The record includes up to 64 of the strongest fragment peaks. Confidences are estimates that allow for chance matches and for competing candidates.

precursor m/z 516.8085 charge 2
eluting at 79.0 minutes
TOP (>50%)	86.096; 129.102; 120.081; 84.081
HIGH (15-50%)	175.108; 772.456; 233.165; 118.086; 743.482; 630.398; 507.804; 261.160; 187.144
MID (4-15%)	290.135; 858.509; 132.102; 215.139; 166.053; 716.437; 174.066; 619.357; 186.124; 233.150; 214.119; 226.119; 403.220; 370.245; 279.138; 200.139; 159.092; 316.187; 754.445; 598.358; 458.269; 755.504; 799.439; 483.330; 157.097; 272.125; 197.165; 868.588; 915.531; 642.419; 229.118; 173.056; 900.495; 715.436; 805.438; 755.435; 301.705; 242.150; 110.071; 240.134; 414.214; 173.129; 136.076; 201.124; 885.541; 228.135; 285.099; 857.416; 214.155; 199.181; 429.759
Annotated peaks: 84.08 is imm. K-NH3, 86.10 is imm. L/I, 118.09 is y1, 120.08 is imm. F, 157.10 is y2-H2O, 173.06 is int(DG), 175.11 is y2, 201.12 is int(LD-CO), 214.16 is int(QI-CO), 229.12 is int(LD), 233.17 is a2, 242.15 is int(QI), 261.16 is b2, 272.13 is y3-H2O, 290.14 is y3, 370.25 is int(IKQ), 403.22 is y4, 429.76 is b7^2, 458.27 is b8^2, 483.33 is int(IKQI), 507.80 is precursor-H2O^2, 630.40 is b5, 743.48 is b6, 754.45 is y7-H2O, 755.44 is y7-NH3, 772.46 is y7, 858.51 is b7, 885.54 is y8, 915.53 is b8
Peptide: FIKQILDGV
Confidence: 50%
Close rivals: FLKQILDGV (50%)
Leucine and isoleucine cannot be told apart here.
Neutral mass: 1031.602 Da

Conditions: Taxonomy: Homo sapiens. There was no protease digestion in this experiment. Fragmentation was carried out by HCD, with Orbitrap Fusion as the instrument.